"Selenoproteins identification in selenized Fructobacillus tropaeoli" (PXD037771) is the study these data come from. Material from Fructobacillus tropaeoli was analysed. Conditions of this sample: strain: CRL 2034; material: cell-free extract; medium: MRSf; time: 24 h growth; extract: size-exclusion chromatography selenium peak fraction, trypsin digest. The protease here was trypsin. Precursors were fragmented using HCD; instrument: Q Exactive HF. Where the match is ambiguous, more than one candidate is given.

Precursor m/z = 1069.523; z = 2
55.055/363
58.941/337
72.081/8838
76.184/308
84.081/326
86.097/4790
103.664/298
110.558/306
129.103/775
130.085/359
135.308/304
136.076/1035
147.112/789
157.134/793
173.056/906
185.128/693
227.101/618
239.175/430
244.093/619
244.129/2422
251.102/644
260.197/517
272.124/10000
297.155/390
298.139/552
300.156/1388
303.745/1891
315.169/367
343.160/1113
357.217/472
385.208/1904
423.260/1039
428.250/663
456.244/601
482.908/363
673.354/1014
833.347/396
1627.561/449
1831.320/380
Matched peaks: 147.112 y_1 +K | 260.197 y_2 +L | 423.260 y_3 +Y | 673.354 y_5 +SY | 173.056 b_2 +DG | 272.124 b_3 +V | 385.208 b_4 +I | 456.244 b_5 +A | 129.103 y_1-H2O | 130.085 y_1-NH3 | 244.129 a_3 | 428.250 a_5 | 157.134 internal IA-CO | 185.128 internal IA | 251.102 internal SY | 300.156 internal IAD | 72.081 imm. V | 84.081 imm. K-NH3 | 86.097 imm. L/I | 136.076 imm. Y
Best hit: DGVIADYDTTVAMISYYLK
ID confidence: strong, 90%
Modified residues: none
Chemical formula: C97H148N20O32S
Explained intensity: 80%
Bonds covered: 8 of 18
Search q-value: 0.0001
From protein: Cell shape-determining protein MreB (mreB, A0ABM9MQR5)
Neutral mass: 2137.031 Da
Residues the ladder does not order: D1-G2, D6-I14, S15-Y16